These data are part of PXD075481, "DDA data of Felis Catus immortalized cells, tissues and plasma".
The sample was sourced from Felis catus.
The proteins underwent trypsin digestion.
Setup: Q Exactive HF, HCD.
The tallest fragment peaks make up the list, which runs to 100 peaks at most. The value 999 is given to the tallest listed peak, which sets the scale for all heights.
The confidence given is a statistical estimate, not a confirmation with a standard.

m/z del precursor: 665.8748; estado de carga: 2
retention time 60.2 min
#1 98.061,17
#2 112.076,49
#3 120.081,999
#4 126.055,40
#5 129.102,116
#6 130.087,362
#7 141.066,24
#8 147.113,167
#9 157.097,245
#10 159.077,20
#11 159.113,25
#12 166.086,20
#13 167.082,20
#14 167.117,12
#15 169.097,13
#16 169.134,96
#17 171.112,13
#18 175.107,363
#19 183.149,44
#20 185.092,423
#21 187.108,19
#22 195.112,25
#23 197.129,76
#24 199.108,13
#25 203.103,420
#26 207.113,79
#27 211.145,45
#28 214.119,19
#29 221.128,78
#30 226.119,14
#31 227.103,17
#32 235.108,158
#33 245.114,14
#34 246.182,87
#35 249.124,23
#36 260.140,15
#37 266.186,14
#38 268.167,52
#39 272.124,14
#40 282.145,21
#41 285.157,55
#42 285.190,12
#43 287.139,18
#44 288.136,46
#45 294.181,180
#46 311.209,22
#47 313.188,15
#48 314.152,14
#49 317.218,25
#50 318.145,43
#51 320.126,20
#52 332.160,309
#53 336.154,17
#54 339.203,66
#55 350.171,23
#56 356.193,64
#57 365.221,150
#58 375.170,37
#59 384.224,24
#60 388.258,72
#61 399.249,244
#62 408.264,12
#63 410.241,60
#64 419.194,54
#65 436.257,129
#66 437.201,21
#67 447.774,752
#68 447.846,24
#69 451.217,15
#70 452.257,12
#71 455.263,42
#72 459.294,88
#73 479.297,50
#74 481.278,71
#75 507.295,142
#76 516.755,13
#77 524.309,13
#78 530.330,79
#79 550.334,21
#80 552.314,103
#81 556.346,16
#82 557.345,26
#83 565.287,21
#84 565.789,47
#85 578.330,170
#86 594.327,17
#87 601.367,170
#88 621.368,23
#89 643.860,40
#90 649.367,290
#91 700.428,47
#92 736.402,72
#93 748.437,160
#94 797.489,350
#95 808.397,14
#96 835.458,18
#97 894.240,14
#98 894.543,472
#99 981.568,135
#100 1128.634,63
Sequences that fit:
1) TTFSPPVAAAAAVK [0.99]
Formula: C61H99N15O18 | Source protein: Rap-GAP domain-containing protein (RAP1GAP2, A0ABI7ZZE4) | Protein positions: 582-595 | Species: Felis catus | Stretches of unproven order: none
Fragment matches: 120.081 is immonium F, 129.102 is y1-H2O+, 130.087 is y1-NH3+, 147.113 is y1+, 167.117 is internal-PP-CO, 169.134 is internal-PV-CO, 171.112 is internal-VA, 175.107 is a2+, 185.092 is b2-H2O+, 195.112 is internal-PP, 197.129 is internal-PV, 203.103 is b2+, 207.113 is internal-FS-CO, 214.119 is internal-AAA, 221.128 is internal-TF-CO, 235.108 is internal-FS, 246.182 is y2+, 249.124 is internal-TF, 268.167 is internal-PVA, 282.145 is internal-SPP, 285.157 is internal-AAAA, 294.181 is internal-PPV, 313.188 is internal-VAAA, 317.218 is y3+, 318.145 is internal-TFS-H2O, 332.160 is b3-H2O+, 336.154 is internal-TFS, 339.203 is internal-PVAA, 350.171 is b3+, 365.221 is internal-PPVA, 388.258 is y4+, 399.249 is y9++, 410.241 is internal-PVAAA, 419.194 is b4-H2O+, 436.257 is internal-PPVAA, 437.201 is b4+, 447.774 is y10++, 459.294 is y5+, 481.278 is internal-PVAAAA, 507.295 is internal-PPVAAA, 530.330 is y6+, 601.367 is y7+, 700.428 is y8+, 797.489 is y9+, 894.543 is y10+, 981.568 is y11+, 1128.634 is y12+